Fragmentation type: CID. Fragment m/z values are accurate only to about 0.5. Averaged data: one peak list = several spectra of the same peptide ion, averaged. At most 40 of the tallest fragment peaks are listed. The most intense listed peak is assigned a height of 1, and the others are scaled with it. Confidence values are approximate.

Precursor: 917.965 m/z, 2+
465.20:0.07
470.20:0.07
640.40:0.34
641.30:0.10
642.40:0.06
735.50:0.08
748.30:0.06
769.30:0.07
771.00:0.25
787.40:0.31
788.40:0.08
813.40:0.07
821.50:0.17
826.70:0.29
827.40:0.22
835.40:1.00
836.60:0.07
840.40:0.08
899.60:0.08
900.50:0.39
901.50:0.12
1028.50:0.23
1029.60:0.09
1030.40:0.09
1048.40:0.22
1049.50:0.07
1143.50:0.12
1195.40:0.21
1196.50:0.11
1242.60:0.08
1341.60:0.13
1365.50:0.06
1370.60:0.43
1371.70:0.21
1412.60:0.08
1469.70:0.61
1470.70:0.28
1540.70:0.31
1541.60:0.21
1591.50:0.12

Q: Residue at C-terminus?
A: That is phenylalanine (F).

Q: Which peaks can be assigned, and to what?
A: y4 = 465.20, b4 = 470.20, b6 = 640.40, b6 13C = 641.30, b13(2+) = 735.50, b7-H2O = 769.30, b14(2+) = 771.00, b7 = 787.40, b7 13C = 788.40, b15(2+) = 835.40, b8 = 900.50, b8 13C = 901.50, b9 = 1028.50, b9 13C = 1029.60, y9 = 1048.40, y9 13C = 1049.50, b10 = 1143.50, y10 = 1195.40, y10 13C = 1196.50, y12 = 1365.50, b12 = 1370.60, b12 13C = 1371.70, b13 = 1469.70, b13 13C = 1470.70, b14 = 1540.70, b14 13C = 1541.60, y14 = 1591.50

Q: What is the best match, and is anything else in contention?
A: KDPEGLFLQDNIVAEF [secure]

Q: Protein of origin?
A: Retinol-binding protein 4 (RBP4, P02753), residues 48 to 63.

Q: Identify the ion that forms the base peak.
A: That's b15(2+) at m/z 835.40, in other words the first 15 residues (KDPEGLFLQDNIVAE), charge 2+.

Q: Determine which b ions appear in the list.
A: b4, b6, b7, b8, b9, b10, b12, b13, b14 and b15.

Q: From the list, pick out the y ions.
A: y4, y9, y10, y12 and y14.